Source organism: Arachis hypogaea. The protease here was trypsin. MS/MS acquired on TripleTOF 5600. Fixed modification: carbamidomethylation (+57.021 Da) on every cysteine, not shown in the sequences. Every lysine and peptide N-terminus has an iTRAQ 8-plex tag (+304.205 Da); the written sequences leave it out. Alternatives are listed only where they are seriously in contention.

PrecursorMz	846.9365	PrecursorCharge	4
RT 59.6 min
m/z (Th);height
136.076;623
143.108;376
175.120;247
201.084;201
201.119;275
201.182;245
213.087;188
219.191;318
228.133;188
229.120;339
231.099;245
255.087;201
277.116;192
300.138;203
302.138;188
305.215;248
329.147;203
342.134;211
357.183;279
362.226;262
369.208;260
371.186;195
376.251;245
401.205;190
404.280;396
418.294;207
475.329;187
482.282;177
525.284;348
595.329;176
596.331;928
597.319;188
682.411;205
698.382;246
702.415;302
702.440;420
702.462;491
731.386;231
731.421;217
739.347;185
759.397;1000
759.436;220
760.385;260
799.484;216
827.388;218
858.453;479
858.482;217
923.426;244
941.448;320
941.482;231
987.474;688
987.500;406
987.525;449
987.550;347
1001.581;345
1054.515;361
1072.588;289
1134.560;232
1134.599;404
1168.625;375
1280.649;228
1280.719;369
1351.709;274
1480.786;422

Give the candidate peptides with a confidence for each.
GYAYVEFIETEAVQEALLLNESELHGR (prob. 0.90)

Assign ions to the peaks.
immonium Y at 136.08; y1 at 175.12; b1 at 362.23; y4 at 482.28; b2 at 525.28; b3 at 596.33; b4 at 759.40; y7 at 827.39; b5 at 858.45; y8-H2O at 923.43; y8 at 941.45; b6 at 987.50; y9 at 1054.52; b7 at 1134.56; y11 at 1280.72; y12 at 1351.71; y13 at 1480.79